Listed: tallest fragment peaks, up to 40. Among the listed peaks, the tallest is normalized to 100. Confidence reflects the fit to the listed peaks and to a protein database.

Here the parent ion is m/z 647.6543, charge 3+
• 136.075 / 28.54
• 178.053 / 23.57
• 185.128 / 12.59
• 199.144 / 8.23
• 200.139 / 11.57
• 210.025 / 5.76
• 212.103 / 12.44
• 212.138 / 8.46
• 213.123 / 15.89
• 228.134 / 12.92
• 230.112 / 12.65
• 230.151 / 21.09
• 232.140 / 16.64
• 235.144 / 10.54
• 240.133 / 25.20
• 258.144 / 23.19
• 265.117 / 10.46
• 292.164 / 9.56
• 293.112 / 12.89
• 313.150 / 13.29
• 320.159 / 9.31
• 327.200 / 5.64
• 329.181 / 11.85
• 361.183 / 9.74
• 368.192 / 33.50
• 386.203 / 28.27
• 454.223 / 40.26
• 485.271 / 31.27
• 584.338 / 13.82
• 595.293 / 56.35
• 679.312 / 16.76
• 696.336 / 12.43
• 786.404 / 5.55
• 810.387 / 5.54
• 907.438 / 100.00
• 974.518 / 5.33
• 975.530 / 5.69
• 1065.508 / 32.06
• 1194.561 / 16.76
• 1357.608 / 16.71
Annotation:
mz,ion
232.140,y2 +GR
361.183,y3 +E
595.293,y5 +PH
696.336,y6 +T
810.387,y7 +N
907.438,y8 +P
454.223,y8++
1065.508,y10 +GT
1194.561,y11 +E
1357.608,y12 +Y
679.312,y12++
258.144,b2 +(+57.02)-VT
386.203,b3 +Q
485.271,b4 +V
584.338,b5 +V
240.133,b2-H2O
368.192,b3-H2O
230.151,a2
199.144,int(VV)
200.139,int(QV-CO)
212.103,int(PN)
228.134,int(QV)
230.112,int(TQ)
265.117,int(YE-CO)
293.112,int(YE)
313.150,int(TPN)
327.200,int(QVV)
329.181,int(TQV)
136.075,imm Y
Best candidate: (+57.02)-VTQVVYEGTPNTPHEGR - 75%

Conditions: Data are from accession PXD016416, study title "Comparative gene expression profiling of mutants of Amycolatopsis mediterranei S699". The specimen is from Amycolatopsis mediterranei S699. Experimental condition: material: cells. The protease used was trypsin. Source instrument: Q Exactive.